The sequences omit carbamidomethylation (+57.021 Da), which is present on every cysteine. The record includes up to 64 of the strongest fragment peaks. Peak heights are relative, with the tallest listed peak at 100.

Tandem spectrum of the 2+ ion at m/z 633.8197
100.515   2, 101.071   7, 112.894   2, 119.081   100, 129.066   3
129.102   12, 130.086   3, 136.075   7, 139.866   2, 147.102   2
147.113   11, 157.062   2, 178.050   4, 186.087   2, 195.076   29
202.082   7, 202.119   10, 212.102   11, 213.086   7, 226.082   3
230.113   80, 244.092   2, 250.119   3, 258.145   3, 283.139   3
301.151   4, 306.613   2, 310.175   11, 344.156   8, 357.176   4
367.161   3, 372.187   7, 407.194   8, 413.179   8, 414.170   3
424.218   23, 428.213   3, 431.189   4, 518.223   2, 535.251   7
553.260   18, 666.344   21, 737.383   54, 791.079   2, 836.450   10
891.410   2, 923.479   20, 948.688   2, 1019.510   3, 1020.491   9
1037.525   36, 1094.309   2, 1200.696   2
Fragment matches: [(147.113, "y1 +K"), (310.175, "y2 +Y"), (424.218, "y3 +N"), (553.260, "y4 +E"), (666.344, "y5 +L"), (737.383, "y6 +A"), (836.450, "y7 +V"), (923.479, "y8 +S"), (1037.525, "y9 +N"), (230.113, "b2 +TQ"), (344.156, "b3 +N"), (431.189, "b4 +S"), (129.102, "y1-H2O"), (130.086, "y1-NH3"), (407.194, "y3-NH3"), (535.251, "y4-H2O"), (1019.510, "y9-H2O"), (1020.491, "y9-NH3"), (212.102, "b2-H2O"), (213.086, "b2-NH3"), (413.179, "b4-H2O"), (202.119, "a2"), (202.082, "int. NS"), (226.082, "int. EN-H2O"), (244.092, "int. EN"), (258.145, "int. SVA"), (283.139, "int. NSV-H2O"), (301.151, "int. NSV"), (357.176, "int. LEN"), (372.187, "int. NSVA"), (428.213, "int. ALEN"), (101.071, "Q immonium"), (136.075, "Y immonium")]
Proposed sequence: TQNSVALENYK [very high, 99%]
Chemical formula: C54H87N15O20 | Mass error: -0.3 ppm | Neutral mass: 1265.625 Da | Residues whose order the peaks leave open: T1-Q2

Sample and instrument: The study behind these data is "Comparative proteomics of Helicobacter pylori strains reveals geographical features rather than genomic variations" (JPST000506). The sample: organism: Helicobacter pylori. Protein cleavage by trypsin.